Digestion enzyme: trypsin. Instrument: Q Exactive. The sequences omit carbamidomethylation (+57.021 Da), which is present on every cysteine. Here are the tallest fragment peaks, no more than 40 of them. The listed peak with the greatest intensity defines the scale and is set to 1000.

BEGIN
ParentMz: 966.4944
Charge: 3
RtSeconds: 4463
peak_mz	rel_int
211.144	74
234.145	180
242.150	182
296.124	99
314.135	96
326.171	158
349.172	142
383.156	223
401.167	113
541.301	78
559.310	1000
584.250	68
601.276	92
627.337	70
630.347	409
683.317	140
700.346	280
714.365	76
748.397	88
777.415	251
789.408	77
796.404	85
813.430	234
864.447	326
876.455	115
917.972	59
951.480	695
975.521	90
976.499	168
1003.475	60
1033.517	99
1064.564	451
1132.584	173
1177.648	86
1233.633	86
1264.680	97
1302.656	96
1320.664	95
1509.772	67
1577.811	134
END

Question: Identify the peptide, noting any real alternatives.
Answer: AAVMGGNVIYGVTSPSESLLSSFAPLDSK
Assignment confidence: firm

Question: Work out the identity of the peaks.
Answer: 559.310 is y5, 951.480 is y9, 1064.564 is y10, 630.347 is y6, 864.447 is y8, 700.346 is b8, 777.415 is y7, 813.430 is b9, 242.150 is b3, 234.145 is y2, 1132.584 is b12, 976.499 is b10, 326.171 is int(PLD), 349.172 is y3, 683.317 is b8-NH3, 1577.811 is y15, 401.167 is int(SPSE), 296.124 is int(PSE-H2O), 1033.517 is b11, 1264.680 is y12, 314.135 is int(PSE), 1302.656 is b14-H2O, 1320.664 is b14, 601.276 is b7, 1177.648 is y11, 1233.633 is b13, 796.404 is b9-NH3, 541.301 is y5-H2O, 789.408 is y15^2+, 211.144 is int(PL), 627.337 is int(PSESLL), 584.250 is b7-NH3